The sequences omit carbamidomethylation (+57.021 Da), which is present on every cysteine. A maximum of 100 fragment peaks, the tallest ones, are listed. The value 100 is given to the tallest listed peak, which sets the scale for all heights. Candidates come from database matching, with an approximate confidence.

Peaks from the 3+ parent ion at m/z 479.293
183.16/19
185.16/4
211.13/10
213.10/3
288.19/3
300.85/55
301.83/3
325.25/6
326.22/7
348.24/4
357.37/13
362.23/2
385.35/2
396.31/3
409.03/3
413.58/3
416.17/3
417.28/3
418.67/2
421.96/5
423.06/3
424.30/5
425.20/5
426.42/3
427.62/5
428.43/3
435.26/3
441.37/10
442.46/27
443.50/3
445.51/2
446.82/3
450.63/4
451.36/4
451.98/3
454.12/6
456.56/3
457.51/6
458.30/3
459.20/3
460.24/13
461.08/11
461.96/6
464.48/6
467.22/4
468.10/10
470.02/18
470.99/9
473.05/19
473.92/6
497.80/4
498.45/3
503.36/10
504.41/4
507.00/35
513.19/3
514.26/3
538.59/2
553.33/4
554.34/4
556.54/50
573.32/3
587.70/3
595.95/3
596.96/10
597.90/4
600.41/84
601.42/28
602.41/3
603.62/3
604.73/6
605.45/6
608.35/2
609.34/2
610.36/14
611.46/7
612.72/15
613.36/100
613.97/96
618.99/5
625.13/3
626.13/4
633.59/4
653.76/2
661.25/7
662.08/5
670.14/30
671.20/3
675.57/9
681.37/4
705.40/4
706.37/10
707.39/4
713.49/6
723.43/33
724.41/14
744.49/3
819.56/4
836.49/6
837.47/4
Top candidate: PINVEGLLPSKIR (0.99)
Mods: none; Chemical formula: C65H114N18O18; Theoretical neutral mass: 1434.8558 Da; Share of listed intensity explained: 56%; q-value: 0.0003; Specificity: one end was not made by the enzyme; Residues the ladder does not order: S10-K11, I12-R13
Peak annotations:
- 613.36: y(11)++
- 600.41: y(5)
- 300.85: y(5)++
- 556.54: y(10)++
- 507.00: y(9)++
- 723.43: b(7)
- 670.14: y(12)++
- 601.42: y(5) M+1
- 442.46: y(8)++
- 183.16: a(2)
- 610.36: b(6)
- 724.41: b(7) M+1
- 357.37: y(6)++
- 211.13: b(2)
- 503.36: y(4)
- 706.37: b(7)-NH3
- 611.46: b(6) M+1
- 325.25: b(3)
- 713.49: y(6)
- 836.49: b(8)
- 424.30: b(4)
- 504.41: y(4) M+1
- 707.39: b(7)-NH3 M+1
- 553.33: b(5)
- 837.47: b(8) M+1
- 288.19: y(2)

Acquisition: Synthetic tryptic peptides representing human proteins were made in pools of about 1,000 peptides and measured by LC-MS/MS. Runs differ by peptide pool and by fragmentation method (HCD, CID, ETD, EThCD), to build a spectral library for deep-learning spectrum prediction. Conditions of this sample: run type: standard; material: synthetic tryptic peptide pool. The instrument in this experiment was Orbitrap Fusion ETD; ions were fragmented by CID. Expect fragment mass errors of up to 0.5 m/z. The sample consists of synthetic peptides.